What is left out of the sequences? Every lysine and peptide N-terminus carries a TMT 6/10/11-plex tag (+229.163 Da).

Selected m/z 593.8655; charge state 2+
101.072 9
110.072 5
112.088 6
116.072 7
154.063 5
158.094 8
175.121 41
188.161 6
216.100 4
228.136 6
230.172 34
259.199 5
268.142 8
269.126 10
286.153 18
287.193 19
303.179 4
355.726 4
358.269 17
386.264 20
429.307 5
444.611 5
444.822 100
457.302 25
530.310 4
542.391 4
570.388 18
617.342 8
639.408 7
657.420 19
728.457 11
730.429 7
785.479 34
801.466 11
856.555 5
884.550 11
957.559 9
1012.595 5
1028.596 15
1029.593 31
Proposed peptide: GVALSAGVQR (confidence 0.99)
Modifications: only the fixed ones
Elemental formula: C48[13C]4H92N15[15N]O15
Calculated mass: 1185.7033 Da
Share of listed intensity explained: 63%
Observed mass: 1185.716 Da
Peak labels: y1 (175.121) | tag ion (230.172) | b7 (785.479) | b3 (457.302) | b2 (386.264) | b5 (657.420) | b1 (287.193) | b4 (570.388) | y2-17 (286.153) | a2 (358.269) | y8 (801.466) | b8 (884.550) | b6 (728.457) | immonium Q (101.072) | y1-17 (158.094) | y6 (617.342) | b5-18 (639.408) | y7 (730.429) | VQ internal (228.136) | immonium R-17 (112.088) | a1 (259.199) | a8 (856.555) | a3 (429.307) | SAG internal (216.100) | y5 (530.310) | a4 (542.391) | y2 (303.179)

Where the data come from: Protease used: trypsin. Fragmentation type: HCD.